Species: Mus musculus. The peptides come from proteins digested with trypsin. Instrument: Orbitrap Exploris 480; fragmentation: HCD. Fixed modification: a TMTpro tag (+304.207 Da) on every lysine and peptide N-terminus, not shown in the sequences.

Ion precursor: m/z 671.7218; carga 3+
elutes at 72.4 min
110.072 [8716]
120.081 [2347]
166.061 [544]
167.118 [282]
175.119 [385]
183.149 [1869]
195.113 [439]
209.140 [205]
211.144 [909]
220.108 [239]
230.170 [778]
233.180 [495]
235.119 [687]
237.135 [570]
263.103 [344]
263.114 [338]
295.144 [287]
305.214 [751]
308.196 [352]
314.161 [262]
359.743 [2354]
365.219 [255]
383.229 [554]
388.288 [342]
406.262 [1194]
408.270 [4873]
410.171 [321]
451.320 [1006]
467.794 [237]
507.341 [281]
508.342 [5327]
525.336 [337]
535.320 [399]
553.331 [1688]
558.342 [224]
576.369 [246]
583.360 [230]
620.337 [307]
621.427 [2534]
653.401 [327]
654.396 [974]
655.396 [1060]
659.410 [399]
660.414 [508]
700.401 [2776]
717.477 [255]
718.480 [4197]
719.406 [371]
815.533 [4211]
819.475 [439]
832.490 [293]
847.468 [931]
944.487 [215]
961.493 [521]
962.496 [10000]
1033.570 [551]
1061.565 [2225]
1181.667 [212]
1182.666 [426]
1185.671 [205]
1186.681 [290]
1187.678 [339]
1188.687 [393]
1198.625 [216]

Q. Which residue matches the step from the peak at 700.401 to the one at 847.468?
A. Gap: 147.067 | Match: phenylalanine (F) | Residue mass: 147.068

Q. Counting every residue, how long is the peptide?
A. The peptide is 12 residues long.

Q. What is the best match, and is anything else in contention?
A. TFFFDVHPPLGK [0.99]

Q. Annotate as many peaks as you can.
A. 110.072 Imm-H | 120.081 Imm-F | 167.118 internal-PP-CO | 183.149 internal-PL-CO | 195.113 internal-PP | 209.140 internal-VH-CO | 211.144 internal-PL | 235.119 internal-HP | 237.135 internal-VH | 263.103 internal-FD | 295.144 internal-FF | 305.214 intact tag | 308.196 internal-PPL | 359.743 y4(2+) | 365.219 internal-PPLG | 406.262 b1 | 408.270 y5(2+) | 410.171 internal-FFD | 451.320 y1 | 508.342 y2 | 525.336 a2 | 535.320 b2-H2O | 553.331 b2 | 621.427 y3 | 700.401 b3 | 718.480 y4 | 815.533 y5 | 819.475 a4 | 847.468 b4 | 944.487 b5-H2O | 962.496 b5 | 1033.570 a6 | 1061.565 b6 | 1198.625 b7